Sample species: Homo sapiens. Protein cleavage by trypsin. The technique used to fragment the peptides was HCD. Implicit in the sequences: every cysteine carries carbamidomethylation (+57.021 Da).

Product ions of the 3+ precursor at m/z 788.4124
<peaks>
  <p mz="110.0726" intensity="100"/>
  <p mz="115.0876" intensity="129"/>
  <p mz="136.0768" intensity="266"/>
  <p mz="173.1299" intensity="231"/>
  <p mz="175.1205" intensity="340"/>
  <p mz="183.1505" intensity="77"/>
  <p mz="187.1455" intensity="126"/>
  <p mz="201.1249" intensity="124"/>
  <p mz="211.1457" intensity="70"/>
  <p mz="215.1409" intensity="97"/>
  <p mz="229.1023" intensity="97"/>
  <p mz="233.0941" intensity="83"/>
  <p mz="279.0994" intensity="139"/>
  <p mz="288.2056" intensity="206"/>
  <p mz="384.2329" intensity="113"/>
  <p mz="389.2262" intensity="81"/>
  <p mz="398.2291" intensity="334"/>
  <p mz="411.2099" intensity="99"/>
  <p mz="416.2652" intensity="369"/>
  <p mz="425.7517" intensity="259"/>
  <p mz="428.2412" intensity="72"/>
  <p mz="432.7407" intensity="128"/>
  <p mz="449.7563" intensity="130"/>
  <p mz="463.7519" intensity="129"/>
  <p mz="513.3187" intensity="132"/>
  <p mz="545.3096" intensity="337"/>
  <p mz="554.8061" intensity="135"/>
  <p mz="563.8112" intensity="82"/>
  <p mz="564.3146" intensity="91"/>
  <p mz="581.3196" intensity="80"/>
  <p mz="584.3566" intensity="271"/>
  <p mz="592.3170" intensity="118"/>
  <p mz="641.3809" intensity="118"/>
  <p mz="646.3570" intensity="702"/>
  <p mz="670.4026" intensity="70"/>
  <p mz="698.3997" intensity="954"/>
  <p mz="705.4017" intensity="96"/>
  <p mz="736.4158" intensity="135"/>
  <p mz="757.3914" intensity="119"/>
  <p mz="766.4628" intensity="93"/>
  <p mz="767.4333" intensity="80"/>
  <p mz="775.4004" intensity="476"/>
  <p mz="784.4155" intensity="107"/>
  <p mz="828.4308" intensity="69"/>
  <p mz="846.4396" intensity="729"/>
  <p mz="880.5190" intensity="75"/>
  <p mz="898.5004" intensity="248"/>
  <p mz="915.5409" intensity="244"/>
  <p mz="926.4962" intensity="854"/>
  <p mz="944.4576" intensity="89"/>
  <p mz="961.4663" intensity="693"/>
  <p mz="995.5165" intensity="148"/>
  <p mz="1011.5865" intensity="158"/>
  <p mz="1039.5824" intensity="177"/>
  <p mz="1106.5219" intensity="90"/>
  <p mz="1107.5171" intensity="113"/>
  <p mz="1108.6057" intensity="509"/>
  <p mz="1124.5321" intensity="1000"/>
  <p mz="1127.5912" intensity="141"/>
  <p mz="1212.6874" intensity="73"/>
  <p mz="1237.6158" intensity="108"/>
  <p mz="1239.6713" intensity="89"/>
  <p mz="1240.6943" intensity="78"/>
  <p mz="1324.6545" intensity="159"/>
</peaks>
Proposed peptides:
1. AARTLAGGPMISIYDAETEQLR: confident
Modified residues: none | Elemental formula: C101H167N29O34S | Calculated mass: 2362.1951 Da | Bonds covered: 17 of 21 | Protein: Protein N-terminal asparagine amidohydrolase (NTAN1, Q96AB6) | Residues: 205-226 | Protein's organism: Homo sapiens | Precursor neutral mass: 2362.215 Da | Order not shown by the fragments: A1-L5
Annotated peaks: 1124.5321: y9+, 698.3997: b8+, 926.4962: b10+, 846.4396: y7+, 646.3570: y5+, 961.4663: y8+, 1108.6057: b12-H2O+, 775.4004: y6+, 416.2652: y3+, 175.1205: y1+, 545.3096: y4+, 398.2291: b9++, 584.3566: b6+, 136.0768: immonium Y, 898.5004: a10+, 173.1299: int IS-CO, 288.2056: y2+, 1039.5824: b11+, 1324.6545: y11+, 1011.5865: a11+, 279.0994: int YD, 554.8061: b12-H2O++, 513.3187: b5+, 463.7519: b10++, 115.0876: a2+, 187.1455: int TL-CO, 201.1249: int IS, 757.3914: y6-H2O+, 641.3809: b7+, 1107.5171: y9-H2O+ 13C, 1237.6158: y10+, 215.1409: int TL, 229.1023: int PM, 564.3146: b12++ 13C, 1106.5219: y9-H2O+, 563.8112: b12++, 389.2262: b9-H2O++, 670.4026: a8+, 828.4308: y7-H2O+